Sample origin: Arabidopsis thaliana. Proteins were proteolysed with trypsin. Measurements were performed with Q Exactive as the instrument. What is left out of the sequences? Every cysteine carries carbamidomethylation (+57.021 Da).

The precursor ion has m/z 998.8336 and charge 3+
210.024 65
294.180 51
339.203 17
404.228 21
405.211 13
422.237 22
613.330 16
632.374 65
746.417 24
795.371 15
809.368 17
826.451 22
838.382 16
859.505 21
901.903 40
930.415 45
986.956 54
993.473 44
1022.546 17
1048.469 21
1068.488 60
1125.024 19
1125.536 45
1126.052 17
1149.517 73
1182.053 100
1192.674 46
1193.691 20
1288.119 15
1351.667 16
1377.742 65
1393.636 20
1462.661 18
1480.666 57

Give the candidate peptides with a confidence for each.
SGALSMTRDETPFSHGQGLYINPIQFK
Est. probability: 99%

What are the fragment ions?
294.180 -> y2 +FK; 422.237 -> y3 +Q; 632.374 -> y5 +PI; 746.417 -> y6 +N; 859.505 -> y7 +I; 1192.674 -> y10 +GLY; 1377.742 -> y12 +GQ; 1048.469 -> b10; 1149.517 -> b11 +T; 1393.636 -> b13 +PF; 1480.666 -> b14 +S; 809.368 -> b15(2+) +H; 901.903 -> b17(2+) +GQ; 930.415 -> b18(2+) +G; 986.956 -> b19(2+) +L; 1068.488 -> b20(2+) +Y; 1125.024 -> b21(2+) +I; 1182.053 -> b22(2+) +N; 404.228 -> y3-H2O; 405.211 -> y3-NH3; 1462.661 -> b14-H2O; 339.203 -> int PIQ

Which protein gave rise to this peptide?
Lectin-like protein LEC (LEC, Q9LJR2), residues 50 to 76 (shared; other genes: 1).

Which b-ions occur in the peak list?
b10, b11, b13, b14, b15, b17, b18, b19, b20, b21 and b22.

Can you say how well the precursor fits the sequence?
Error in ppm: +2.8 (calculated m/z 998.8308).

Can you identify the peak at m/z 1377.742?
That peak, m/z 1377.742, is y12: the last 12 residues (GQGLYINPIQFK), charge 1+.